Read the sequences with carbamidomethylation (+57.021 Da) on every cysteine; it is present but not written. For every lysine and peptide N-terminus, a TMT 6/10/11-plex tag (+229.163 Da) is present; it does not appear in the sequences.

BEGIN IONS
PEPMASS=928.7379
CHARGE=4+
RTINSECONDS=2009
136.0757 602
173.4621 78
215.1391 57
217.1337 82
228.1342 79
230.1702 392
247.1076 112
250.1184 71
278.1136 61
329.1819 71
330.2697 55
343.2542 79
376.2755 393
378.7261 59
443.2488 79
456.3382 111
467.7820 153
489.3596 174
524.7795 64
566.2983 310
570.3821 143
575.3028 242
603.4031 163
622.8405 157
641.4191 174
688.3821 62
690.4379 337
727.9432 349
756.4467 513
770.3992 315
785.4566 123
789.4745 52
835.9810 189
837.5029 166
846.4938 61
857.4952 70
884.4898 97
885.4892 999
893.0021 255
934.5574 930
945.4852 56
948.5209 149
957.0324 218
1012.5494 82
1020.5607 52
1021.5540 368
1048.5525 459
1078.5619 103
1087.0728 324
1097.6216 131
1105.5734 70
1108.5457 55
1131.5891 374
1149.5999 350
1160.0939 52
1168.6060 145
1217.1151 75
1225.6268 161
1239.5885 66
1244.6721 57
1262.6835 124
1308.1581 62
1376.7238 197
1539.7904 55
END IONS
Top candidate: LLNADEYTLNYMEQNTDKYPFSNLK 99%
Calculated mass: 3710.9110 Da
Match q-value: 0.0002
Protein's organism: Homo sapiens
Stretches of unproven order: none
Fragment annotation: 136.0757 imm(Y), 215.1391 internal-TL, 228.1342 internal-LN, 230.1702 intact tag, 250.1184 internal-NY-CO, 278.1136 internal-NY, 329.1819 internal-TLN, 343.2542 b1, 376.2755 y1, 456.3382 b2, 467.7820 y6++, 489.3596 y2, 570.3821 b3, 603.4031 y3, 641.4191 b4, 688.3821 internal-NTDK, 690.4379 y4, 727.9432 y8++, 756.4467 b5, 785.4566 y9++, 835.9810 y10++, 837.5029 y5, 857.4952 a6, 884.4898 y11-NH3++, 885.4892 b6, 893.0021 y11++, 934.5574 y6, 948.5209 y12-NH3++, 957.0324 y12++, 1012.5494 y13-H2O++, 1020.5607 a7, 1021.5540 y13++, 1048.5525 b7, 1078.5619 y14-NH3++, 1087.0728 y14++, 1097.6216 y7, 1131.5891 b8-H2O, 1149.5999 b8, 1160.0939 y15-NH3++, 1168.6060 y15++, 1217.1151 y16-NH3++, 1225.6268 y16++, 1244.6721 b9-H2O, 1262.6835 b9, 1308.1581 b18++, 1376.7238 b10, 1539.7904 b11

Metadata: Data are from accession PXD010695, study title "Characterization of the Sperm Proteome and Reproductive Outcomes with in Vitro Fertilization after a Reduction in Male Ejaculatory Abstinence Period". The biological source of the sample is Homo sapiens. The sample: material: sperm from semen; clinical group: normal. Protease for the digest: trypsin. The fragmentation method was HCD, and the measurements were made on Orbitrap Fusion.